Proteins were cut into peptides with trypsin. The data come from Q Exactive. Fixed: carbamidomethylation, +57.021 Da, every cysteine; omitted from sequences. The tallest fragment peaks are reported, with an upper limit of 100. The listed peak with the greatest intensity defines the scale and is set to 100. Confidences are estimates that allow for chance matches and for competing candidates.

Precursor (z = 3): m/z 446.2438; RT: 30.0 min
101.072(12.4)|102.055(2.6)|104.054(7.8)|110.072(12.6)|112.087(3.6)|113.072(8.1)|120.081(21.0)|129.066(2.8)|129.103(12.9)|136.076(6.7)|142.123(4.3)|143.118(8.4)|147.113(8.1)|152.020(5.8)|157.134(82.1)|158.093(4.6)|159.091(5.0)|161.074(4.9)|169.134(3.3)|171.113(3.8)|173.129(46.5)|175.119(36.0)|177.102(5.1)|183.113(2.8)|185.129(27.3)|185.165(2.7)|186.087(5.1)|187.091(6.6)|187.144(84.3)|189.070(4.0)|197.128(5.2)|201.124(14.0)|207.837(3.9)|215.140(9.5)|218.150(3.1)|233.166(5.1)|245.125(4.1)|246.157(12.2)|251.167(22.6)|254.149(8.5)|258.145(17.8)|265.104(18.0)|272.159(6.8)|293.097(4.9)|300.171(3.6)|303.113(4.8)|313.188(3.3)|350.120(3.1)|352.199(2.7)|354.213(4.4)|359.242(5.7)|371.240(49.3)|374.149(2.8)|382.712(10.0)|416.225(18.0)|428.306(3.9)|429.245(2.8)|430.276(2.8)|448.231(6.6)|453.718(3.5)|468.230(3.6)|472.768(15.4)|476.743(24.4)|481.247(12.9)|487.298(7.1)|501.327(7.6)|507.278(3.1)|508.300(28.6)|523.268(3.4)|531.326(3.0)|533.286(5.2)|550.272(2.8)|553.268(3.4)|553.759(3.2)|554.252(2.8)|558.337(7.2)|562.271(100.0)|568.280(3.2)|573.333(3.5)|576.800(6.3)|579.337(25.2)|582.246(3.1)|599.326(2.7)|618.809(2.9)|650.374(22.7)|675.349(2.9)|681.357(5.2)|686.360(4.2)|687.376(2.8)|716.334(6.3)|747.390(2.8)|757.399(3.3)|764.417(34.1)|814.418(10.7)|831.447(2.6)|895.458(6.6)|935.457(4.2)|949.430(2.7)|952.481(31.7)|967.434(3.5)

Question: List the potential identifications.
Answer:
1) ALSLGMNAAHPVR (almost certain)

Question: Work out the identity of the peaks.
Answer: 175.119 y1, 371.240 y3, 508.300 y4, 579.337 y5, 650.374 y6, 764.417 y7, 382.712 y7^2+, 895.458 y8, 448.231 y8^2+, 952.481 y9, 476.743 y9^2+, 533.286 y10^2+, 576.800 y11^2+, 185.129 b2, 272.159 b3, 158.093 y1-NH3, 354.213 y3-NH3, 747.390 y7-NH3, 935.457 y9-NH3, 468.230 y9-NH3^2+, 254.149 b3-H2O, 523.268 b11-H2O^2+, 157.134 a2, 143.118 int. LG-CO, 161.074 int. GM-CO, 169.134 int. PV-CO, 171.113 int. LG, 173.129 int. LS-CO, 183.113 int. LS-H2O, 186.087 int. NA, 189.070 int. GM, 197.128 int. PV, 201.124 int. LS, 258.145 int. SLG, 303.113 int. GMN, 374.149 int. GMNA, 104.054 M immonium, 110.072 H immonium, 112.087 R-NH3 immonium
Likely co-fragmented peptide: LTHSLEVAQIAR/3 at m/z 446.59, with 215.140 b2, 246.157 y2, 352.199 b3, 359.242 y3, 487.298 y4, 558.337 y5, 681.357 b6